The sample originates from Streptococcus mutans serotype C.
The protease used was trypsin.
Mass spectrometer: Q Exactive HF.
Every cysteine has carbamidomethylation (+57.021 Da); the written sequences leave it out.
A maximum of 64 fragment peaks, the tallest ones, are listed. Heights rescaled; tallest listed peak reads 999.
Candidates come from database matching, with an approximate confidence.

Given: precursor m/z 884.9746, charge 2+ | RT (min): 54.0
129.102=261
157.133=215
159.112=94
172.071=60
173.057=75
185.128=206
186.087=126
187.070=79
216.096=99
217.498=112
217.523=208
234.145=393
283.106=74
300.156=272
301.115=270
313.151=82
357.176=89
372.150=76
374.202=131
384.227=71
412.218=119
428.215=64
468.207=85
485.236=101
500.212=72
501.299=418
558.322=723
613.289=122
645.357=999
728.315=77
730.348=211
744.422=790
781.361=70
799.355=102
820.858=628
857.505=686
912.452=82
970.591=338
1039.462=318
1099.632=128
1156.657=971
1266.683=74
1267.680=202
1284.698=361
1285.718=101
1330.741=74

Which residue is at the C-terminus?
Lysine (K).

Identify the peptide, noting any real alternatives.
LAN(deam)GQQGEIIVSGPAVSK 0.99

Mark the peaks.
{"234.145": "y2", "501.299": "y5", "558.322": "y6", "645.357": "y7", "744.422": "y8", "857.505": "y9", "970.591": "y10", "1099.632": "y11", "1156.657": "y12", "1284.698": "y13", "185.128": "b2", "300.156": "b3", "357.176": "b4", "485.236": "b5", "613.289": "b6", "799.355": "b8", "912.452": "b9", "129.102": "y1-H2O", "1266.683": "y13-H2O", "1267.680": "y13-NH3", "468.207": "b5-NH3", "157.133": "a2", "173.057": "internal N(deam)G", "186.087": "internal GQ", "187.070": "internal AN(deam)", "301.115": "internal N(deam)GQ", "313.151": "internal SGPA", "372.150": "internal AN(deam)GQ", "428.215": "internal QGEI"}